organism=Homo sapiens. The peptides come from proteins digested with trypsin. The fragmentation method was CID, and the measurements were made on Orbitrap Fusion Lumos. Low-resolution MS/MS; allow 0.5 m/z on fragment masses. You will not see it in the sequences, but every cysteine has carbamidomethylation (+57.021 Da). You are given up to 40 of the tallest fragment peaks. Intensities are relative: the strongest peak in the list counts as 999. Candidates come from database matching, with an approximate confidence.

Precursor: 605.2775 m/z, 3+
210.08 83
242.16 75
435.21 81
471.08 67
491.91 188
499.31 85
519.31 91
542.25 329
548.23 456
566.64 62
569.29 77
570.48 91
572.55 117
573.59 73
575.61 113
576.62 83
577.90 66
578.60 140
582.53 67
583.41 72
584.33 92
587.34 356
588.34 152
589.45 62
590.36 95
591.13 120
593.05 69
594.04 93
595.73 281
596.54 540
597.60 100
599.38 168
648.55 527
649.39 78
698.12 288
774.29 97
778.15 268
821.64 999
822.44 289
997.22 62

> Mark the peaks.
569.29 y4; 491.91 y7(2+) +CRP; 648.55 y10(2+) +SLL; 698.12 y11(2+) +V; 778.15 y12(2+) +C; 821.64 y13(2+) +S; 519.31 b5; 242.16 b3-H2O; 548.23 y8(2+) or y13(3+); 599.38 precursor-H2O(3+)

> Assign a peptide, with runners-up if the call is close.
TASCVSLLCRPM[Oxidation]CSR (confidence 99%)

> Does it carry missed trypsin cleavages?
The peptide contains none.

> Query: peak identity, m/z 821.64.
m/z 821.64: y13(2+), the last 13 residues (SCVSLLCRPMCSR), charge 2+.

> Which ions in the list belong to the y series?
y4, y7, y10, y11, y12 and y13.

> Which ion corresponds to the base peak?
The peak at m/z 821.64 comes from y13(2+), that is, the last 13 residues (SCVSLLCRPMCSR), charge 2+.